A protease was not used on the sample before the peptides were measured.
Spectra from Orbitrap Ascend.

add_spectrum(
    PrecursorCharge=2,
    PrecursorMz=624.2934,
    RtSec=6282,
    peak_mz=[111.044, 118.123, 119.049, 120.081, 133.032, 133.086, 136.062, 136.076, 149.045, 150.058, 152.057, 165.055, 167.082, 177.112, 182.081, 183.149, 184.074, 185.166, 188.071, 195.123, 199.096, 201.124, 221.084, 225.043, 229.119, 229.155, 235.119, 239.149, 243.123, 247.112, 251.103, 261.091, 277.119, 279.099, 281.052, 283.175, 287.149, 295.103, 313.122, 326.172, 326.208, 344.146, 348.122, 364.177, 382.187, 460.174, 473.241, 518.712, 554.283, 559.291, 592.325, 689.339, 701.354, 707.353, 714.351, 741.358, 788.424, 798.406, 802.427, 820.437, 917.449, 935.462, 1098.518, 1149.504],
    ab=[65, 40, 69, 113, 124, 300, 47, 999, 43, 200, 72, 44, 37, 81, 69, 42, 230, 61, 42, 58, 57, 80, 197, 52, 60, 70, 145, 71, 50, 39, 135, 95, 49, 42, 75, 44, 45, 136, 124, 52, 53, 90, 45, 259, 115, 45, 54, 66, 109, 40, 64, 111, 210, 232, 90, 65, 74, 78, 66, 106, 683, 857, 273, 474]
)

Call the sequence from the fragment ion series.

The precursor at m/z 624.2934 with charge 2+ has a neutral mass of 1246.572 Da.

b series from the N-terminal end, starting value H+ (1.007):
b2 235.119: +234.112 = a gap, perhaps A + Y, or F + S, or H + P
b3 382.187: +147.068 = F
b5 592.325: +210.138 = a gap, perhaps L/I + P
b6 707.353: +115.028 = D
b7 820.437: +113.084 = L/I
b8 935.462: +115.025 = D
b9 1098.518: +163.056 = Y
From: last b ion; to: whole peptide (MH+ - H2O); difference: 131.05 = M

So far the sequence reads <gap 234.112>F<gap 210.138>DLDYM, with masses in place of the unread parts. Read L as L or I.

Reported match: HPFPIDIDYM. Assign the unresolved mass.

234.112 = HP (calculated 234.112)
210.138 = PI (calculated 210.137)
The whole peptide comes to 1246.569 Da, against 1246.572 measured.

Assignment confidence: firm, 99%
Ion assignments: 150.058 y1; 313.122 y2; 235.119 b2; 382.187 b3; 592.325 b5; 707.353 b6; 820.437 b7; 935.462 b8; 1098.518 b9; 364.177 b3-H2O; 689.339 b6-H2O; 802.427 b7-H2O; 917.449 b8-H2O; 201.124 ID-CO internal; 229.119 ID internal; 251.103 DY-CO internal; 279.099 DY internal; 326.172 PID internal; 344.146 DID internal; 473.241 FPID internal; 554.283 PIDID internal; 120.081 immonium F; 136.076 immonium Y